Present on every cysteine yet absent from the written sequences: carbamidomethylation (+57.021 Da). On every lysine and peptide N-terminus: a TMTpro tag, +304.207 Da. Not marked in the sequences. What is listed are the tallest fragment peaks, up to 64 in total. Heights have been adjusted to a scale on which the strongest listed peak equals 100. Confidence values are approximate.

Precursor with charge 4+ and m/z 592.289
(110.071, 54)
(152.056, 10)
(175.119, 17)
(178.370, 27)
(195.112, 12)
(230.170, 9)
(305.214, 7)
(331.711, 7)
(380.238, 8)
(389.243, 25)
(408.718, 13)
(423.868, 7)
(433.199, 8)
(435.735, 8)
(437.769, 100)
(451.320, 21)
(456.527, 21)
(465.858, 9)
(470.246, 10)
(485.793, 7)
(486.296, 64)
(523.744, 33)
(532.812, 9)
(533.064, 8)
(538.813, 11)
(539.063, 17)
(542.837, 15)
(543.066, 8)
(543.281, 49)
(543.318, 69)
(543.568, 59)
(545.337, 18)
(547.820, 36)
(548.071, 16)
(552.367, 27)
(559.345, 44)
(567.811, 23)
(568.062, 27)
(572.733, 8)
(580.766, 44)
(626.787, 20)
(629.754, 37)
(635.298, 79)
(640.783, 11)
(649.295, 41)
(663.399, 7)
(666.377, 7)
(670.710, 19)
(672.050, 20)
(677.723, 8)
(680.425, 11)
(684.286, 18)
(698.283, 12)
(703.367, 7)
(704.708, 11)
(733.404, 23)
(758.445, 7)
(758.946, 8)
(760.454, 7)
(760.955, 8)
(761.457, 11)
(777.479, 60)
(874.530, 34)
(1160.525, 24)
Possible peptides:
- RNGS[+79.9663]DDDNHPPPQTK [very high, 99%]
Theoretical neutral mass: 2365.1309 Da
Matched intensity: 46%
Backbone bonds with an ion: 8 of 14
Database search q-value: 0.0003
Observed mass: 2365.127 Da
Fragment annotation: {"451.320": "y1", "552.367": "y2", "680.425": "y3", "777.479": "y4", "389.243": "y4++", "874.530": "y5", "437.769": "y5++", "486.296": "y6++", "572.733": "b7++", "629.754": "b8++", "698.283": "b9++", "465.858": "b9+++", "663.399": "y3-NH3", "331.711": "y3-H2O++", "760.454": "y4-NH3", "380.238": "y4-H2O++", "408.718": "b5-H3PO4++", "523.744": "b7-H3PO4++", "1160.525": "b8-H3PO4", "580.766": "b8-H3PO4++", "649.295": "b9-H3PO4++", "195.112": "internal-PP", "110.071": "immonium H", "305.214": "intact tag"}

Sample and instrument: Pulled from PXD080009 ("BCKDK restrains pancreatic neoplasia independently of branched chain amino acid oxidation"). The sample was taken from Mus musculus. The sample: material: pancreas tissue; extract: phosphopeptide enrichment (Fe-NTA). The peptides result from digestion with trypsin. Mass spectrometer: Orbitrap Fusion Lumos. Fragmentation method: HCD.